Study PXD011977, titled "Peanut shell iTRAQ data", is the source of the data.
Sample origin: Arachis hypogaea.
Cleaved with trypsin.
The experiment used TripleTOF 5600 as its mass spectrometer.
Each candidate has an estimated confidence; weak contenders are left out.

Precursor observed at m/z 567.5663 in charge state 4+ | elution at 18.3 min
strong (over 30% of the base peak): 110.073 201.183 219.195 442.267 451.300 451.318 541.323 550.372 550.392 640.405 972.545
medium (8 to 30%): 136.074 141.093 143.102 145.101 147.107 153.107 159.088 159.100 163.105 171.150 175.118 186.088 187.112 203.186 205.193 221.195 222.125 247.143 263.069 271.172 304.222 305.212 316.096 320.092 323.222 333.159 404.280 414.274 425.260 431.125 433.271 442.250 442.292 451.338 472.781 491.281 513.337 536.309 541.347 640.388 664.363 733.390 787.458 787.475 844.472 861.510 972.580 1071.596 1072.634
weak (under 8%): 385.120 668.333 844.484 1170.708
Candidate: (itraq8)-HVVFGQVVEGM(ox)DVVK(itraq8) 0.75; (itraq8)-HVVFGQVIDGM(ox)DVVK(itraq8) 0.25
More than one peptide fits the precursor and some of the fragments.
Annotated peaks for the first candidate:
immonium H: 110.073
b2(2+): 271.172
intact tag: 305.212
internal-GM(ox)D: 320.092
a1: 414.274
b1: 442.267
y1: 451.318
a2: 513.337
b7(2+): 536.309
b2: 541.347
y2: 550.392
b3: 640.405
b4: 787.475
b5: 844.484
b6: 972.545
b8: 1170.708